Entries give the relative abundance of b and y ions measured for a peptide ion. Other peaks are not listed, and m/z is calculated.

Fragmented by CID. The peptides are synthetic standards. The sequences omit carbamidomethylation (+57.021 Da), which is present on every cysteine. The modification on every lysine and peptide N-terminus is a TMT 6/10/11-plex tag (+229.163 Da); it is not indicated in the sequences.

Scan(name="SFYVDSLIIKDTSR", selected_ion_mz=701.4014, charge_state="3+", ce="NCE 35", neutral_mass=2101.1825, peaks=[(317.202,0.03,"b1"),(363.199,0.27,"y3"),(464.271,0.05,"b2"),(474.787,0.04,"y6^2+"),(478.226,0.04,"y4"),(531.329,0.04,"y7^2+"),(587.871,0.03,"y8^2+"),(627.334,0.09,"b3"),(631.388,1.00,"y9^2+"),(688.901,0.02,"y10^2+"),(726.402,0.05,"b4"),(738.435,0.02,"y11^2+"),(812.989,0.05,"b10^2+"),(819.967,0.04,"y12^2+"),(835.484,0.05,"y5"),(841.429,0.44,"b5"),(870.503,0.40,"b11^2+"),(893.501,0.04,"y13^2+"),(921.027,0.03,"b12^2+"),(928.461,0.08,"b6"),(948.568,0.06,"y6"),(964.543,0.10,"b13^2+"),(1041.545,0.06,"b7"),(1061.652,0.03,"y7"),(1154.630,0.03,"b8"),(1267.714,0.01,"b9")])

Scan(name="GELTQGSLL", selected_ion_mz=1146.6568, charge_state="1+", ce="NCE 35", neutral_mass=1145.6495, peaks=[(389.239,0.11,"y4"),(416.234,0.50,"b2"),(529.318,0.50,"b3"),(630.366,0.50,"b4"),(731.430,0.25,"y7"),(758.425,0.69,"b5"),(815.446,0.44,"b6"),(902.478,1.00,"b7"),(1015.562,0.53,"b8")])

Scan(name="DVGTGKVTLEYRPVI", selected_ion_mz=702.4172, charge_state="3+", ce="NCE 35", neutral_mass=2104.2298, peaks=[(328.223,0.02,"y3"),(345.197,0.10,"b1"),(444.266,0.04,"b2"),(484.324,0.01,"y4"),(495.785,0.01,"y8^2+"),(501.287,0.02,"b3"),(508.811,0.12,"b6^2+"),(545.319,0.02,"y9^2+"),(558.345,0.07,"b7^2+"),(602.335,0.02,"b4"),(608.869,0.07,"b8^2+"),(647.388,0.35,"y5"),(659.356,0.10,"b5"),(665.411,1.00,"b9^2+"),(723.948,0.01,"y10^2+"),(729.932,0.46,"b10^2+"),(752.458,0.04,"y11^2+"),(776.430,0.03,"y6"),(802.982,0.04,"y12^2+"),(811.464,0.11,"b11^2+"),(831.493,0.12,"y13^2+"),(881.027,0.41,"y14^2+"),(889.514,0.07,"y7"),(990.562,0.07,"y8"),(1089.630,0.03,"y9")])

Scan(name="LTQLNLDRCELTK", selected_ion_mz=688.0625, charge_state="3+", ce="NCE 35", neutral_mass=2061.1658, peaks=[(343.254,0.13,"b1"),(376.276,0.26,"y1"),(444.302,0.04,"b2"),(477.323,0.22,"y2"),(518.295,1.00,"y6^2+"),(572.361,0.17,"b3"),(575.808,0.13,"y7^2+"),(590.407,0.30,"y3"),(592.353,0.13,"b8^2+"),(632.350,0.09,"y8^2+"),(672.369,0.13,"b9^2+"),(719.450,0.09,"y4"),(736.890,0.26,"b10^2+"),(745.914,0.09,"y10^2+"),(793.432,0.13,"b11^2+"),(799.488,0.17,"b5"),(809.943,0.13,"y11^2+"),(843.956,0.09,"b12^2+"),(860.467,0.57,"y12^2+"),(879.481,0.13,"y5"),(912.572,0.26,"b6"),(1027.599,0.57,"b7")])

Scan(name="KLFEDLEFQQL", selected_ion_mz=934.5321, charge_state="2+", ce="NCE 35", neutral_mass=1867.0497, peaks=[(388.219,0.01,"y3"),(535.287,0.03,"y4"),(546.329,0.23,"b5^2+"),(587.428,0.05,"b1"),(602.871,0.06,"b6^2+"),(667.392,0.37,"b7^2+"),(700.512,0.05,"b2"),(740.926,0.29,"b8^2+"),(777.414,0.05,"y6"),(804.956,0.89,"b9^2+"),(847.581,0.06,"b3"),(868.985,1.00,"b10^2+"),(892.441,0.01,"y7"),(976.623,0.08,"b4"),(1091.650,0.28,"b5"),(1204.734,0.10,"b6"),(1281.636,0.01,"y10"),(1333.777,0.28,"b7"),(1480.845,0.23,"b8"),(1608.904,0.12,"b9")])

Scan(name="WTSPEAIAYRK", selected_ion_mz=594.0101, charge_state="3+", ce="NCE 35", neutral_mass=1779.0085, peaks=[(188.642,0.03,"y1^2+"),(376.276,0.23,"y1"),(383.742,0.03,"y4^2+"),(416.250,0.11,"b1"),(440.284,0.01,"y5^2+"),(475.803,1.00,"y6^2+"),(517.297,0.07,"b2"),(532.377,0.03,"y2"),(540.324,0.01,"y7^2+"),(604.329,0.13,"b3"),(632.367,0.11,"y9^2+"),(682.890,0.30,"y10^2+"),(695.440,0.03,"y3"),(702.877,0.07,"b10^2+"),(766.477,0.06,"y4"),(830.425,0.34,"b5"),(879.561,0.01,"y5"),(901.462,0.20,"b6"),(950.598,0.01,"y6"),(1014.546,0.06,"b7"),(1085.583,0.03,"b8"),(1176.694,0.04,"y8"),(1364.774,0.01,"y10")])

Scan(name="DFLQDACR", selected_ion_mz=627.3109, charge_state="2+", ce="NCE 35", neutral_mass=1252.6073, peaks=[(345.197,0.18,"b1"),(406.187,0.78,"y3"),(492.266,0.09,"b2"),(521.214,0.05,"y4"),(605.350,0.17,"b3"),(649.272,0.05,"y5"),(733.408,0.12,"b4"),(762.356,0.07,"y6"),(848.435,1.00,"b5"),(909.425,0.18,"y7"),(919.472,0.13,"b6"),(1079.503,0.08,"b7")])

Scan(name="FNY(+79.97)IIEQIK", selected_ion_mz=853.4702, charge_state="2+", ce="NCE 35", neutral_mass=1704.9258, peaks=[(376.276,0.87,"y1"),(377.239,0.32,"b1"),(489.360,0.49,"y2"),(491.282,0.24,"b2"),(617.418,0.74,"y3"),(734.311,0.55,"b3"),(746.461,0.69,"y4"),(859.545,0.34,"y5"),(960.479,0.72,"b5"),(972.629,0.36,"y6"),(1089.522,1.00,"b6"),(1215.659,0.16,"y7"),(1217.581,0.73,"b7"),(1329.702,0.51,"y8"),(1330.665,0.84,"b8")])

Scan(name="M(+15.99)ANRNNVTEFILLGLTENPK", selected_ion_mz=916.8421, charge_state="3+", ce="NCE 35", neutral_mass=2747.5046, peaks=[(376.276,0.18,"y1"),(377.206,0.03,"b1"),(473.328,0.85,"y2"),(550.829,0.03,"y8^2+"),(573.798,0.01,"b8^2+"),(587.371,0.40,"y3"),(607.371,0.03,"y9^2+"),(638.319,0.12,"b9^2+"),(711.854,0.32,"b10^2+"),(716.414,0.45,"y4"),(718.387,0.01,"b4"),(737.448,0.03,"y11^2+"),(768.396,0.82,"b11^2+"),(801.969,0.01,"y12^2+"),(817.462,0.68,"y5"),(824.938,1.00,"b12^2+"),(832.430,0.01,"b5"),(852.493,0.09,"y13^2+"),(881.480,0.87,"b13^2+"),(902.027,0.06,"y14^2+"),(909.990,0.01,"b14^2+"),(930.546,0.23,"y6"),(966.532,0.42,"b15^2+"),(987.567,0.83,"y7"),(1017.056,0.40,"b16^2+"),(1045.541,0.03,"b7"),(1081.578,0.88,"b17^2+"),(1100.651,0.21,"y8"),(1138.599,0.92,"b18^2+"),(1146.589,0.03,"b8"),(1187.125,0.08,"b19^2+"),(1213.735,0.12,"y9"),(1275.631,0.03,"b9"),(1326.819,0.03,"y10"),(1422.700,0.03,"b10"),(1473.888,0.01,"y11"),(1535.784,0.05,"b11"),(1648.868,0.04,"b12"),(1761.952,0.04,"b13"),(1818.973,0.01,"b14")])

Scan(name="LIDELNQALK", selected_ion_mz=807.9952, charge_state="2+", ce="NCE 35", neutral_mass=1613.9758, peaks=[(343.254,0.25,"b1"),(376.276,0.69,"y1"),(456.338,0.21,"b2"),(458.295,0.46,"y6^2+"),(489.360,0.34,"y2"),(560.397,0.23,"y3"),(571.365,1.00,"b3"),(580.330,0.05,"y8^2+"),(636.872,0.05,"y9^2+"),(688.456,0.20,"y4"),(700.408,0.44,"b4"),(802.498,0.05,"y5"),(813.492,0.08,"b5"),(915.582,0.25,"y6"),(927.535,0.16,"b6"),(1044.625,0.79,"y7"),(1055.593,0.21,"b7"),(1126.631,0.31,"b8"),(1159.652,0.30,"y8"),(1239.715,0.44,"b9"),(1272.736,0.26,"y9")])